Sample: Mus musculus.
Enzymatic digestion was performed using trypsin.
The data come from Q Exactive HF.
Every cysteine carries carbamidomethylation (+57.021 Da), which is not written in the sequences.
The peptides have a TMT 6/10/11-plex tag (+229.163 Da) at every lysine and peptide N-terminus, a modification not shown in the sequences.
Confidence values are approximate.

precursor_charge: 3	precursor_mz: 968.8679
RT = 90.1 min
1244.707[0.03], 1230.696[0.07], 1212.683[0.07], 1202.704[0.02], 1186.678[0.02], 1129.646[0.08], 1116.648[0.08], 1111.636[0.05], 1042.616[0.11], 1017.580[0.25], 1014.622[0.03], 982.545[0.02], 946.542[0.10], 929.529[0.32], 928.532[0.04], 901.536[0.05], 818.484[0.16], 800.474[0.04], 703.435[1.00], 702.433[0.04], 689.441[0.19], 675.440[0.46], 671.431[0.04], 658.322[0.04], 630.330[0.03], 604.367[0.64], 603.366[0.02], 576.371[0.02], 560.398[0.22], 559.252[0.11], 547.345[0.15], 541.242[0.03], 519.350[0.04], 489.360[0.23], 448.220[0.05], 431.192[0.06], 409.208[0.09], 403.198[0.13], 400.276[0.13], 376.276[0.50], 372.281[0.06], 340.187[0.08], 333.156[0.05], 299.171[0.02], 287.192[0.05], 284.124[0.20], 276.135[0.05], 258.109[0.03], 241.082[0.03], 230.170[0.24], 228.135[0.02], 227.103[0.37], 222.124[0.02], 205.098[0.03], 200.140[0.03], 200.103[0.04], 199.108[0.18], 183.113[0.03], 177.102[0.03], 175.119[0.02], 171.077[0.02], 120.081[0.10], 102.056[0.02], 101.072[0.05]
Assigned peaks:
376.276 → y1
489.360 → y2
560.398 → y3
689.441 → y4
818.484 → y5
946.542 → y6
1017.580 → y7
1116.648 → y8
1244.707 → y9
287.192 → b1
400.276 → b2
547.345 → b3
604.367 → b4
703.435 → b5
929.529 → b7
1042.616 → b8
1129.646 → b9
1230.696 → b10
671.431 → y4-H2O
928.532 → y6-H2O
1111.636 → b9-H2O
1212.683 → b10-H2O
372.281 → a2
519.350 → a3
576.371 → a4
675.440 → a5
901.536 → a7
1014.622 → a8
1202.704 → a10
177.102 → internal-FG-CO
199.108 → internal-TP
200.103 → internal-AQ
200.140 → internal-QV-CO
205.098 → internal-FG
227.103 → internal-PE
228.135 → internal-QV
258.109 → internal-QE
276.135 → internal-FQ
284.124 → internal-PEG
299.171 → internal-QVA
333.156 → internal-GFQ
340.187 → internal-PEL
431.192 → internal-PEGF
559.252 → internal-PEGFQ
658.322 → internal-PEGFQV
101.072 → imm. Q
102.056 → imm. E
120.081 → imm. F
230.170 → whole tag
Top hit: GLFGVPELSTPEGFQVAQEEALK
Probability: 0.99
Monoisotopic mass: 2903.5686 Da
Mass error: +4.6 ppm
Intensity explained: 92%
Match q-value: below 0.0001